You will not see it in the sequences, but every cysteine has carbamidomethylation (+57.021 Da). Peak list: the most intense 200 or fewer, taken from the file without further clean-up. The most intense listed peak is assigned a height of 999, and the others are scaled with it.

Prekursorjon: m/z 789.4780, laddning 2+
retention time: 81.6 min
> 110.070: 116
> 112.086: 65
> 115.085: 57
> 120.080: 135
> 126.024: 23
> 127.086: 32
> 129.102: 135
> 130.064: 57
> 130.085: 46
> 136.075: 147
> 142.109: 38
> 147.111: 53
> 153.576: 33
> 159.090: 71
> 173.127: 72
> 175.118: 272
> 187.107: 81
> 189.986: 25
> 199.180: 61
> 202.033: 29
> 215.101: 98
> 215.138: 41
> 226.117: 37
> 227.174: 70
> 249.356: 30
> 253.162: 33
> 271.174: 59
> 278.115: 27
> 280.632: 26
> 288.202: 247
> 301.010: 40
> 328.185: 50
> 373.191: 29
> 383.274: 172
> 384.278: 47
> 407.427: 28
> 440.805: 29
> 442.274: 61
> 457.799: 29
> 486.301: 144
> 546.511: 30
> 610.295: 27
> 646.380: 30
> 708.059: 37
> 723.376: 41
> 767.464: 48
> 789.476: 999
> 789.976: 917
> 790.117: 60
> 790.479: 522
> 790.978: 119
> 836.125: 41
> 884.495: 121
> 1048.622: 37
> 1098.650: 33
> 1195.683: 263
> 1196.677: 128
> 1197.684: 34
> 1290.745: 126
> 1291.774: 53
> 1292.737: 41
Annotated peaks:
R-NH3 immonium: 112.086
W immonium: 159.090
y1: 175.118
a2: 199.180
int(TI): 215.138
b2: 227.174
y2-NH3: 271.174
y2: 288.202
b3: 383.274
b3 13C: 384.278
precursor(2+): 789.476
precursor(2+) 13C: 789.976
precursor(2+) 13C2: 790.479
precursor(2+) 13C3: 790.978
y7: 884.495
b9: 1048.622
y10: 1195.683
y10 13C: 1196.677
y10 13C2: 1197.684
b11: 1290.745
Possible sequences:
  LLRPTIPAWIELR 0.99
Mods: none | Monoisotopic mass: 1576.9453 Da | Precursor mass error: -2.5 ppm | Explained intensity: 67% | Measured neutral mass: 1576.941 Da

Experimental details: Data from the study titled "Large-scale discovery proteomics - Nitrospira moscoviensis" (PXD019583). Species: Nitrospira moscoviensis. Recorded for this sample: run type: fraction series; strain: M-1; genome: NZ_CP011801.1; material: cells; medium: NOB mineral salts medium with nitrite; setting: membrane bioreactor, steady state; extract: soluble protein fraction, high pH reversed-phase fractionated; fraction: high pH fraction 8. Proteolytic enzyme: trypsin. For these measurements the instrument was Q Exactive.